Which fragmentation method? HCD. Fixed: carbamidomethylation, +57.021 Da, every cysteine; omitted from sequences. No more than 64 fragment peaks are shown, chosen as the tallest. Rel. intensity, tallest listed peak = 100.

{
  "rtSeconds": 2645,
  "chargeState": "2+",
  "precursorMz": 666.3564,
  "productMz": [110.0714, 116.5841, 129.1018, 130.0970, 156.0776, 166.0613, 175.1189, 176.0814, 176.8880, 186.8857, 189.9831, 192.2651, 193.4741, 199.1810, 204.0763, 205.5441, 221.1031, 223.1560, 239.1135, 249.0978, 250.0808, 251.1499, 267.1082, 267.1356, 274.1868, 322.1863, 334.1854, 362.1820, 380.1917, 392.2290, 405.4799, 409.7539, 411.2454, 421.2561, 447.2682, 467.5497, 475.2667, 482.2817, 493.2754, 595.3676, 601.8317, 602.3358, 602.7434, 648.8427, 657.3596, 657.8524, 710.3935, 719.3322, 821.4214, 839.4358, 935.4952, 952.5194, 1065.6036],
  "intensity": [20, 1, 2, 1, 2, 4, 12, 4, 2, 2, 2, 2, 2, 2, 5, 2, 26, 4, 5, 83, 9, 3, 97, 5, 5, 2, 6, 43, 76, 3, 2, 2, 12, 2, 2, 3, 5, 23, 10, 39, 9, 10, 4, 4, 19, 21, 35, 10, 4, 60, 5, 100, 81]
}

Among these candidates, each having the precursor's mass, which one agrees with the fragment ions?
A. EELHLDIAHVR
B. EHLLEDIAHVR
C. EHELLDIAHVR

B - EHLLEDIAHVR. b and y ions with a match: 7 for A, 13 for B and 9 for C.

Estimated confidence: 99%
Ion assignments: 175.1189 y1 | 274.1868 y2 | 411.2454 y3 | 482.2817 y4 | 595.3676 y5 | 710.3935 y6 | 839.4358 y7 | 952.5194 y8 | 1065.6036 y9 | 601.8317 y10++ | 267.1082 b2 | 380.1917 b3 | 493.2754 b4 | 821.4214 y7-H2O | 935.4952 y8-NH3 | 249.0978 b2-H2O | 362.1820 b3-H2O | 475.2667 b4-H2O | 719.3322 b6-H2O | 239.1135 a2 | 223.1560 internal HL-CO | 251.1499 internal HL | 322.1863 internal IAH | 421.2561 internal IAHV | 110.0714 imm(H) | 602.3358 y10++ isotope